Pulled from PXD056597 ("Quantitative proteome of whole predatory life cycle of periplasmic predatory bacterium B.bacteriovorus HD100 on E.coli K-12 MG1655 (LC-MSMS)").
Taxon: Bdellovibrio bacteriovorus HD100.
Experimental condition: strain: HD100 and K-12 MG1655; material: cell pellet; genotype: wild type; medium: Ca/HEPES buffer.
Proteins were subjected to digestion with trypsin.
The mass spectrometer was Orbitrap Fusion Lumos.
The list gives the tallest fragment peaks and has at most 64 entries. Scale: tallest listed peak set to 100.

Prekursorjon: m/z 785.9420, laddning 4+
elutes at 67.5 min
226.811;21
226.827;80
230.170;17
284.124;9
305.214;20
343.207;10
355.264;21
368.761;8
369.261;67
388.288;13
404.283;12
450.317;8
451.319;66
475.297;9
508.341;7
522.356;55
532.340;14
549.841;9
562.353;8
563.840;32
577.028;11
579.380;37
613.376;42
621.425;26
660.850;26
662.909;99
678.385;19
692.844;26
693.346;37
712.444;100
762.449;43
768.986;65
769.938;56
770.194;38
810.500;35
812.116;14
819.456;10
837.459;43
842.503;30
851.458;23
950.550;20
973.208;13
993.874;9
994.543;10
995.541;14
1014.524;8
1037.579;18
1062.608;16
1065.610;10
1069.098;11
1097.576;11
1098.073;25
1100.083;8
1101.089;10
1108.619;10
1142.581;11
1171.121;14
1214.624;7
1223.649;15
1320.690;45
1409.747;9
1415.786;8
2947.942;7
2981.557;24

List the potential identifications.
(tmtpro)-K(tmtpro)PYEVVVLM(ox)HPDASLEEQK(tmtpro)
Assignment confidence: 0.99

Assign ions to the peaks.
internal PDA at 284.12; intact tag at 305.21; b1 2+ at 369.26; y1 at 451.32; y2-NH3 at 562.35; b4 2+ at 563.84; y2 at 579.38; b5 2+ at 613.38; y9 2+ at 660.85; b6 2+ at 662.91; b12 3+ at 678.39; b7 2+ at 712.44; b8 2+ at 768.99; p-CH4SO 4+ at 769.94; p-CH4SO 4+ isotope at 770.19; y4-H2O at 819.46; y4 at 837.46; b9 2+ at 842.50; y5 at 950.55; y6 at 1037.58; y7 at 1108.62; y8 at 1223.65; y9 at 1320.69

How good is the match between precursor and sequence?
Error -0.6 ppm vs. calculated m/z 785.9425.

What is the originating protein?
Small ribosomal subunit protein bS6 (rpsF, Q6MRP3), residues 8 to 26.

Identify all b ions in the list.
b1, b4, b5, b6, b7, b8, b9 and b12.

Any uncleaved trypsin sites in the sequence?
Zero.